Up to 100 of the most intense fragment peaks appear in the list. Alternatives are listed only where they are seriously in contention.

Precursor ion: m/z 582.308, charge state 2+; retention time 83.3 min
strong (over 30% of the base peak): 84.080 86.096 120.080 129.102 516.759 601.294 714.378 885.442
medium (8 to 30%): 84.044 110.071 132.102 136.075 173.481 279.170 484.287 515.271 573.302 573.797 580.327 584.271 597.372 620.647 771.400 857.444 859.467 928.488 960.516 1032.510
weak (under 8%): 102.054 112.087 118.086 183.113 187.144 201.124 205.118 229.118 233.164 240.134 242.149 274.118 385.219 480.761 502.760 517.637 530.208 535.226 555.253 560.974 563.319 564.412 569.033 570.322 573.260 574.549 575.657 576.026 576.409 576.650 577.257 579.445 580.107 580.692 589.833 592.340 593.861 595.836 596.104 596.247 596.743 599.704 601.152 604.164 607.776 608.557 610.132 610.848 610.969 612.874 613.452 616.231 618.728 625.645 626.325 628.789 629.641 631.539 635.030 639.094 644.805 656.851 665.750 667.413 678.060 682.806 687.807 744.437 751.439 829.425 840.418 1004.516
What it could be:
1) RLDTDIGNFL [99%]
Modifications: none; Theoretical neutral mass: 1162.5982 Da; Explained intensity: 46%; Bonds covered: 6 of 9; Source protein: Protein NYNRIN (NYNRIN, Q9P2P1); Location: 949-958; Precursor neutral mass: 1162.601 Da; Order not fixed by the main ion series: R1-D3, T4-D5
What each peak is:
120.08,Imm-F
885.44,b8
601.29,b5
86.10,Imm-L/I
516.76,b9++
714.38,b6
279.17,y2
573.80,precursor-NH3++
771.40,b7
132.10,y1
1032.51,b9
573.30,precursor-H2O++
857.44,a8
584.27,b5-NH3
385.22,b3
229.12,int LD
563.32,y5
1004.52,a9
201.12,int LD-CO
112.09,Imm-R-NH3

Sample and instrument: Sampled organism(s): Homo sapiens. The sample: run type: fraction series; strain: SK-N-MC expressing HLA-A*02:01; material: cells; health: Ewing sarcoma; treatment: interferon gamma; dose: 100 IU/mL; time: 24 h; extract: HLA class I peptides (bb7.2 immunoprecipitation); fraction: 9. Enzyme field: none; sample not digested. Mass spectrometer Orbitrap Fusion, fragmentation HCD.